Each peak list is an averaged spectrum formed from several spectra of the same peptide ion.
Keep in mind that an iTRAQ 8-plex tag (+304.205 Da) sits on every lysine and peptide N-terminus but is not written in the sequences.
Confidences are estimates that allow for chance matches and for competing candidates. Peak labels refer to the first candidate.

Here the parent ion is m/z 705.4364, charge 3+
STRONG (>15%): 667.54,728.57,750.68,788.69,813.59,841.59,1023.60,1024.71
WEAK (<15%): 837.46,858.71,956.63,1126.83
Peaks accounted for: 728.57: b4; 750.68: y11^2; 813.59: y5; 841.59: b5; 1023.60: y7; 1024.71: y7 13C
Possible sequences:
  NPVLLLHPLGGFTK, strong
Modifications: only the fixed ones; Theoretical neutral mass: 2113.2873 Da; Intensity explained: 77%; Cleavages seen: 5 of 13; From protein: ATP sulfurylase 2 (APS2, Q43870); Location: 288-301; Organism: Arabidopsis thaliana

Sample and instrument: Sample: Arabidopsis thaliana. Fragmentation mode: CID. Expect fragment mass errors of up to 0.5 m/z.